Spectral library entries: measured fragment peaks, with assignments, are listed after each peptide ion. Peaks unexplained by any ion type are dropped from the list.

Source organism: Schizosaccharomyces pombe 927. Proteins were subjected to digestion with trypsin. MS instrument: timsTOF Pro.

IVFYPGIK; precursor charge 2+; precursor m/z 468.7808
247.146 2 internal-VF
260.194 5 y2
268.168 2 internal-PGI
283.144 2 internal-FY-CO
311.137 5 internal-FY
317.218 4 y3
396.263 7 y4-H2O
414.271 100 y4
431.229 6 internal-YPGI
577.333 38 y5
677.361 2 b6
724.404 50 y6
823.472 20 y7
Assignment confidence: very high, 99%